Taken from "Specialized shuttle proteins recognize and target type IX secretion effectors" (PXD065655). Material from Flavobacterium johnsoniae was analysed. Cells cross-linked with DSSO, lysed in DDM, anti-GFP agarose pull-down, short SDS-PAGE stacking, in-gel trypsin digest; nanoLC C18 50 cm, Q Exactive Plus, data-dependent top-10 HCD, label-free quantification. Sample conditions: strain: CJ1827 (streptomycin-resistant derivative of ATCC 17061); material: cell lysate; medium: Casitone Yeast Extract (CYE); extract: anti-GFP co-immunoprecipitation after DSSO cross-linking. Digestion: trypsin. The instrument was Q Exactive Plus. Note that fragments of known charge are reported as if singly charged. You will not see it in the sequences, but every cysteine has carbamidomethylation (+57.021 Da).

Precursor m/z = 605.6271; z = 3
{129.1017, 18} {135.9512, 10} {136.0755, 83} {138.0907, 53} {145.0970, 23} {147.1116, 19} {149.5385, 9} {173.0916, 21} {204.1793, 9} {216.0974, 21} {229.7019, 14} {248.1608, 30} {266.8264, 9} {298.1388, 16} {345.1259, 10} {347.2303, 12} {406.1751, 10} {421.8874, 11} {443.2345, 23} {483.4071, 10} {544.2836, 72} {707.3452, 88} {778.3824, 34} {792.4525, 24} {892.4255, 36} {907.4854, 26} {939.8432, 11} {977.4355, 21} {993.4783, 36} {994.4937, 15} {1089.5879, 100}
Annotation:
y4 443.2345
y5 +T 544.2836
y6 +Y 707.3452
y7 +A 778.3824
y8 +N 892.4255
y9 +T 993.4783
b2 +TA 173.0916
a2 145.0970
internal TN 216.0974
Y immonium 136.0755
Possible identities:
1. TAYSTGGAITNAYTNGPR, 90%
Share of listed intensity explained: 50% | Bond coverage: 7 of 17 | Source protein: SusC-like TonB-dependent receptor (Fjoh_0403, A5FMY7) | Order not shown by the fragments: T1-A2, Y3-I9, N15-R18